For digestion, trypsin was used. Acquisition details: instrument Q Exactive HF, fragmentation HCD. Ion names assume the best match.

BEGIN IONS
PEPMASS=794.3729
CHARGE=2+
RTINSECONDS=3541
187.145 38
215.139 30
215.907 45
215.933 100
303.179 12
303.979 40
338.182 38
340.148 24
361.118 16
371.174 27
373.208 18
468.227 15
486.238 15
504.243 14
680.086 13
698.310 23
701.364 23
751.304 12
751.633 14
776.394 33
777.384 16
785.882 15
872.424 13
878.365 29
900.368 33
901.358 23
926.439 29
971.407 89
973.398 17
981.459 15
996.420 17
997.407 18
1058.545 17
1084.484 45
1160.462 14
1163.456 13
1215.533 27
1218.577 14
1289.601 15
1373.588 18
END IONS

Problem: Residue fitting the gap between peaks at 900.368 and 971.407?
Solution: For a gap of 71.039, the match is alanine (A), with residue mass 71.037.

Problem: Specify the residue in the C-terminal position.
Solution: That is arginine (R).

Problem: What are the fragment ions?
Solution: 338.182 = y_2 +YR, 698.310 = y_6, 900.368 = y_8 +SD, 971.407 = y_9 +A, 1084.484 = y_10 +I, 1215.533 = y_11 +M, 1373.588 = y_13 +GT, 215.139 = b_2 +TL, 373.208 = b_4 +GT, 504.243 = b_5 +M, 486.238 = b_5-H2O, 872.424 = b_9-H2O, 187.145 = a_2

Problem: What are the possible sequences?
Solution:
#1 TLGTMIASDTSGDYR, 99%

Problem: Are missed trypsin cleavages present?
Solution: None present.

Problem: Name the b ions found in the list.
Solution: b2, b4 and b5.